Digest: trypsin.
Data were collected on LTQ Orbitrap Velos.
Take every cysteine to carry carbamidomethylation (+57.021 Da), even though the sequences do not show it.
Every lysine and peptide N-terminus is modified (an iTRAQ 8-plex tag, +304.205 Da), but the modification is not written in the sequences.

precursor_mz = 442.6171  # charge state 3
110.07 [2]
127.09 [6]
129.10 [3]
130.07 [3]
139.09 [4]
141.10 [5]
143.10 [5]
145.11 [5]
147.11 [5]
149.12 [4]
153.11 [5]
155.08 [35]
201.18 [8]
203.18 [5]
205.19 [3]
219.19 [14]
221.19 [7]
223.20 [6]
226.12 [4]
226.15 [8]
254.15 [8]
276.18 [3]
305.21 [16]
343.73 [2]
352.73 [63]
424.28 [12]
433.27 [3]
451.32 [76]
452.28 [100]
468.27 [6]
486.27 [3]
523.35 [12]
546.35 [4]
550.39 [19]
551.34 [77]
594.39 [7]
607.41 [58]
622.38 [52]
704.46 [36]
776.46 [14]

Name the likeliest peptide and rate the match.
- FVAPGVK [99%]

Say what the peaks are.
int(PG-CO) (127.09), int(PG) (155.08), int(APG) (226.12), int(PGV) (254.15), whole tag (305.21), y4++ (352.73), a1+ (424.28), y1+ (451.32), b1+ (452.28), a2+ (523.35), y2+ (550.39), b2+ (551.34), a3+ (594.39), y3+ (607.41), b3+ (622.38), y4+ (704.46), b5+ (776.46)

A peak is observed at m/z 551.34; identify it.
m/z 551.34 corresponds to b2+, i.e. the first 2 residues (FV), charge 1+.

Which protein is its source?
RRM domain-containing protein (PTTT1_LOCUS53452, A0A8J9TZX2), residues 246 to 252.

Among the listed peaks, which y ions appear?
y1, y2, y3 and y4.